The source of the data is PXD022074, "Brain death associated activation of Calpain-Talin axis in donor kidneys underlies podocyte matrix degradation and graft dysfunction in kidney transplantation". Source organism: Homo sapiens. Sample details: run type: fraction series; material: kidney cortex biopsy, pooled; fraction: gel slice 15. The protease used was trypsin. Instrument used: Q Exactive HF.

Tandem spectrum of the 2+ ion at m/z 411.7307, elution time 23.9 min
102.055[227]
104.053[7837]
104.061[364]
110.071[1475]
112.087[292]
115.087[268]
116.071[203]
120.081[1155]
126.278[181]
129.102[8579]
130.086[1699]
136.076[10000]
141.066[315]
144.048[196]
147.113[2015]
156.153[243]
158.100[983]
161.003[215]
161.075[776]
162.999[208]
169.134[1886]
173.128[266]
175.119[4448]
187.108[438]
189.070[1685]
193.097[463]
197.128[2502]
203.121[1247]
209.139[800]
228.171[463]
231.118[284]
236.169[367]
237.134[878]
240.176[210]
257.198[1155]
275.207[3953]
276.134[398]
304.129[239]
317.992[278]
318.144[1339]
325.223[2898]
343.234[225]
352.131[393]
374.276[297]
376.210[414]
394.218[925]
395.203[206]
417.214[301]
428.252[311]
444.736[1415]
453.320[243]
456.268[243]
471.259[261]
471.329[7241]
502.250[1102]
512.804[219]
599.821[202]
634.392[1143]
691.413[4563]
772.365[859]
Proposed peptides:
#1 MGYPVKK (99%)
Modifications: none; Monoisotopic mass: 821.4469 Da; Error: -0.1 ppm; Share of listed intensity explained: 73%; Bonds covered: 6 of 6; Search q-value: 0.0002; Protein match: Small ribosomal subunit protein mS35 (MRPS35, P82673); Residues: 87-93; Organism: Homo sapiens; Residues the ladder does not order: none
Peaks accounted for: 147.113 [y1+]; 275.207 [y2+]; 374.276 [y3+]; 471.329 [y4+]; 236.169 [y4++]; 634.392 [y5+]; 691.413 [y6+]; 189.070 [b2+]; 352.131 [b3+]; 129.102 [y1-H2O+]; 130.086 [y1-NH3+]; 257.198 [y2-H2O+]; 453.320 [y4-H2O+]; 161.075 [a2+]; 169.134 [int(PV-CO)]; 197.128 [int(PV)]; 228.171 [int(VK)]; 318.144 [int(GYP)]; 325.223 [int(PVK)]; 417.214 [int(GYPV)]; 104.053 [M immonium]; 136.076 [Y immonium]